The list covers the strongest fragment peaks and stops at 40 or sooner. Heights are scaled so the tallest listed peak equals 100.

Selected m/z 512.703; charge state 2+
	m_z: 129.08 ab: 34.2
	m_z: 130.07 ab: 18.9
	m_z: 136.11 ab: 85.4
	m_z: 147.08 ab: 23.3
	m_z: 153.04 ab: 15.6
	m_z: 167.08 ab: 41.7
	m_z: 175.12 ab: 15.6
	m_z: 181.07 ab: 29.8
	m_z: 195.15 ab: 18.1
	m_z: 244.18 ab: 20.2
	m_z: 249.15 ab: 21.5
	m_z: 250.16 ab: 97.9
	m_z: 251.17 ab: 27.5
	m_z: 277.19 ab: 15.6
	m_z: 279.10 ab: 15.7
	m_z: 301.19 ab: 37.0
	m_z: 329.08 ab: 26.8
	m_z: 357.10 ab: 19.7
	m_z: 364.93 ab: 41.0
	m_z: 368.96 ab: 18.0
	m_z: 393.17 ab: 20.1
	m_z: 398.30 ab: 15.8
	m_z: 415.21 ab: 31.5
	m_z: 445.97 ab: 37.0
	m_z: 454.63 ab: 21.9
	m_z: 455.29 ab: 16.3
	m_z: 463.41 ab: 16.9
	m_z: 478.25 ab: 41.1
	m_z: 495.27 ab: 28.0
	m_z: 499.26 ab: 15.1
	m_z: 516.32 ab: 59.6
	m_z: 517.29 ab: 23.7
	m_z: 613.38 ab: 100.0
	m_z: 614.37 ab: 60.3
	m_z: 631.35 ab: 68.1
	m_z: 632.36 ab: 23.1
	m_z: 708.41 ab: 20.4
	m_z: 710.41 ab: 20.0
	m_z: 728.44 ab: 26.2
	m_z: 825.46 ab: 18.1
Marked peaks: 147.08 (y1 +K); 244.18 (y2 +P); 301.19 (y3 +G); 415.21 (y4 +N); 516.32 (y5 +T); 631.35 (y6 +D); 728.44 (y7 +P); 364.93 (y7(2+)); 129.08 (y1-H2O); 499.26 (y5-NH3); 710.41 (y7-H2O); 279.10 (b2-H2O); 517.29 (y5+i); 632.36 (y6+i)
Possible identities:
* ES(+79.97)PDTNGPK [near certain]
Modified residues: phosphorylation on S2 | Calculated mass: 1023.3910 Da | Backbone bonds with an ion: 7 of 8 | Protein: A-kinase anchor protein 12 (Akap12, Q9WTQ5) | Taxon: Mus musculus | Order not fixed by the main ion series: E1-S2

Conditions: Source organism: Mus musculus. Instrument: Orbitrap Fusion Lumos. Fragments were measured at unit resolution, so match them within 0.5 m/z.